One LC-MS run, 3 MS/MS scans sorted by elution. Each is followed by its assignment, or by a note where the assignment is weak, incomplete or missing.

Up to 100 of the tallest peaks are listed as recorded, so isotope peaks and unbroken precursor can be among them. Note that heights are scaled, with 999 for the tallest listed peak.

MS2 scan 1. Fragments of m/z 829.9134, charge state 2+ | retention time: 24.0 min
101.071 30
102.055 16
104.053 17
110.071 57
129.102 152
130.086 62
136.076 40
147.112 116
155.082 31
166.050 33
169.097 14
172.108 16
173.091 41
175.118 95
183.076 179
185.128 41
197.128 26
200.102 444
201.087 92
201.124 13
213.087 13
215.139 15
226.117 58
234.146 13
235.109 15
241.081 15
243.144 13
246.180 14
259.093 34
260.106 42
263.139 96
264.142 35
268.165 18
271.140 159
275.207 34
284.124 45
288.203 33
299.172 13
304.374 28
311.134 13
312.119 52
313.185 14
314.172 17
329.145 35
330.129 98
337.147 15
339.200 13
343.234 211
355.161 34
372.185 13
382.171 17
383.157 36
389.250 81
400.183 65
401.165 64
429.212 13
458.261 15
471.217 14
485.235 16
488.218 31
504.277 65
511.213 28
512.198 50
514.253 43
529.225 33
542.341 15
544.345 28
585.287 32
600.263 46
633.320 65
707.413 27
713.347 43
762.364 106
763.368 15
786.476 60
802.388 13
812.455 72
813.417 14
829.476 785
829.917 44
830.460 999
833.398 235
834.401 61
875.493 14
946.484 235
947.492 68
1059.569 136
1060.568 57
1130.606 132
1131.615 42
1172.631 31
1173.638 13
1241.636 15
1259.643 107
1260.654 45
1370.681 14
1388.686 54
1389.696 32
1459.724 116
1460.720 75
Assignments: no assignments
Peptide call: not identified

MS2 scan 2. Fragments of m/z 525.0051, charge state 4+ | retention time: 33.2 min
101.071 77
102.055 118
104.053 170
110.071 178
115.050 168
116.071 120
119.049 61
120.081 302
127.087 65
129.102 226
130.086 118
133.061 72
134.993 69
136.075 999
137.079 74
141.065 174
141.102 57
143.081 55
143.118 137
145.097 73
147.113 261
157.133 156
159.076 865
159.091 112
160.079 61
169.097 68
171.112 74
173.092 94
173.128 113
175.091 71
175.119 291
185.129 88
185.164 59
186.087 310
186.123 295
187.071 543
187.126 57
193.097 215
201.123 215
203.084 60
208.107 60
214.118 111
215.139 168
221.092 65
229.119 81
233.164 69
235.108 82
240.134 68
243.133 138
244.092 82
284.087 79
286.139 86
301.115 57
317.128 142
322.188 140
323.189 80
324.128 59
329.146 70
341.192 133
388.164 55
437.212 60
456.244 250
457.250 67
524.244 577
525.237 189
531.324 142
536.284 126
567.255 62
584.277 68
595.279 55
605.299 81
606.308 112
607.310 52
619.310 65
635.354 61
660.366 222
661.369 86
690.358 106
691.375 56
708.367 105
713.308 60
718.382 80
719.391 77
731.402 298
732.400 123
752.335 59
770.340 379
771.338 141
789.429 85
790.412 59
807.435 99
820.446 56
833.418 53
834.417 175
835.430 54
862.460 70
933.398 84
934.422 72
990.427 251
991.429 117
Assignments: 147.113 (y_1 +K) | 341.192 (y_3 +GH) | 584.277 (y_5 +QD) | 770.340 (y_7 +GE) | 933.398 (y_8 +Y) | 990.427 (y_9 +G) | 187.071 (b_2 +DA) | 286.139 (b_3 +V) | 129.102 (y_1-H2O) | 130.086 (y_1-NH3) | 567.255 (y_5-NH3) | 752.335 (y_7-H2O) | 159.076 (a_2) | 301.115 (internal-QDG) | 324.128 (internal-DHA) | 437.212 (internal-IDHA) | 101.071 (immonium Q) | 102.055 (immonium E) | 110.071 (immonium H) | 136.075 (immonium Y) | 137.079 (immonium Y M+1) | 160.079 (a_2 M+1) | 771.338 (y_7 M+1) | 991.429 (y_9 M+1)
Peptide call: DAVIDHAVTAIGYGEQDGHK as its M+1 isotope (prob. 99%)
Explained intensity: 36%

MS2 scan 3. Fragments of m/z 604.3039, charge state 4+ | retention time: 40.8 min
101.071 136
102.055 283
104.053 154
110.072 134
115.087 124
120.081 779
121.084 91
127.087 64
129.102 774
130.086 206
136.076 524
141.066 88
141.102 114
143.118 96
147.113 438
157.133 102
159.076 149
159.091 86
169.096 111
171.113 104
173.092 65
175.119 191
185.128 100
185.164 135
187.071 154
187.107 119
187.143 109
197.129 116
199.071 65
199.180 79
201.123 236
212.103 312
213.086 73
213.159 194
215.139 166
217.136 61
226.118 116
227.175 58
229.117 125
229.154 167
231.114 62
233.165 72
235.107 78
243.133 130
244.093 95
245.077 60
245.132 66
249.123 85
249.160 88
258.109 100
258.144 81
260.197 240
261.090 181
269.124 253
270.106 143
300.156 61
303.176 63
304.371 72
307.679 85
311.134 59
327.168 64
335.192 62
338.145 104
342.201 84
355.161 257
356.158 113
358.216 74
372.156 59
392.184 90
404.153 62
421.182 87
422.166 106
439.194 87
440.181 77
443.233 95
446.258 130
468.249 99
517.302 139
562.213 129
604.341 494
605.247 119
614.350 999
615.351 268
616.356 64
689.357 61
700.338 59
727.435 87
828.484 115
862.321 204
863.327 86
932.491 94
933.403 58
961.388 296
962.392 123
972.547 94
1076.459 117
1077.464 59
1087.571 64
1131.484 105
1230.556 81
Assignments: 147.113 (y_1 +K) | 260.197 (y_2 +L) | 446.258 (y_4 +GE) | 517.302 (y_5 +A) | 614.350 (y_6 +P) | 307.679 (y_6^2) | 727.435 (y_7 +L) | 828.484 (y_8 +T) | 972.547 (y_10 +GS) | 169.096 (b_2 +AP) | 226.118 (b_3 +G) | 862.321 (b_9) | 961.388 (b_10 +V) | 1131.484 (b_12 +LG) | 1230.556 (b_13 +V) | 129.102 (y_1-H2O) | 130.086 (y_1-NH3) | 141.102 (a_2) | 258.109 (internal-AGE) | 269.124 (internal-PNG) | 270.106 (internal-PGD) | 300.156 (internal-GEL) | 355.161 (internal-PAGE) | 356.158 (internal-PNGS) | 562.213 (internal-PGDYE) | 102.055 (immonium E) | 136.076 (immonium Y) | 615.351 (y_6 M+1) | 616.356 (y_6 M+2) | 863.327 (b_9 M+1) | 962.392 (b_10 M+1)
Peptide call: APGDYEN(+0.98)GGVLGVPNGSTLPAGELK as its M+1 isotope (prob. 90%)
Explained intensity: 45%

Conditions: Taxonomy: Prorocentrum donghaiense. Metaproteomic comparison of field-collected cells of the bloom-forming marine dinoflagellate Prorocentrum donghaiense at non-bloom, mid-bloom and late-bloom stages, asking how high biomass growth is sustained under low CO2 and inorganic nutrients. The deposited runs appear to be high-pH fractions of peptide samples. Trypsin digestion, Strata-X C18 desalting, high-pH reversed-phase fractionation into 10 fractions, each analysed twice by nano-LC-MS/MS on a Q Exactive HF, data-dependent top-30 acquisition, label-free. Recorded for this sample: material: cells (field phytoplankton); setting: coastal sea, dinoflagellate bloom area; extract: tryptic peptides, high-pH reversed-phase fraction. Digestion was done with trypsin. Setup: Q Exactive HF, HCD.